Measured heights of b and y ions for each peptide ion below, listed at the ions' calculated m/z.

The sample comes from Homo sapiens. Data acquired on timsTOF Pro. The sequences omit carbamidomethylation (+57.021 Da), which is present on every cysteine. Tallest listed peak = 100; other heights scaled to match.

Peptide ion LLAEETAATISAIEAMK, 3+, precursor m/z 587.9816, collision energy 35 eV
298.213;57.8 (b(3))
349.190;64.5 (y(3))
427.255;61.1 (b(4))
478.233;65.6 (y(4))
556.298;81.1 (b(5))
591.317;87.8 (y(5))
662.354;67.8 (y(6))
728.383;64.5 (b(7))
749.386;77.8 (y(7))
799.420;55.6 (b(8))
862.470;67.8 (y(8))
963.518;87.8 (y(9))
1034.555;100.0 (y(10))

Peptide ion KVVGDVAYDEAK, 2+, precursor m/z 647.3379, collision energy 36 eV
347.193;71.3 (y(3))
462.219;40.9 (y(4))
499.287;60.9 (b(5))
598.356;48.7 (b(6))
625.283;91.3 (y(5))
669.393;46.1 (b(7))
696.320;84.3 (y(6))
795.388;100.0 (y(7))
832.456;62.6 (b(8))
910.415;69.6 (y(8))
947.483;24.4 (b(9))
967.437;71.3 (y(9))
1066.505;65.2 (y(10))
1076.526;76.5 (b(10))

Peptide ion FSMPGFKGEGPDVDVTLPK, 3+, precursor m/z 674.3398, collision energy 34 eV
492.274;100.0 (y(9) 2+)
557.366;75.4 (y(5))
675.313;84.5 (b(13) 2+)
677.864;59.1 (y(13) 2+)
771.461;37.3 (y(7))
828.436;65.5 (y(16) 2+)
886.488;73.6 (y(8))
893.956;8.2 (y(17) 2+)
937.953;80.0 (b(18) 2+)
1040.562;76.4 (y(10))

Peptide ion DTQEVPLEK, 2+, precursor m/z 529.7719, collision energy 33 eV
276.155;74.3 (y(2))
389.239;100.0 (y(3))
474.183;54.9 (b(4))
486.292;77.9 (y(4))
585.361;44.2 (y(5))
670.304;41.6 (b(6))
714.403;64.6 (y(6))
842.462;74.3 (y(7))
912.431;31.9 (b(8))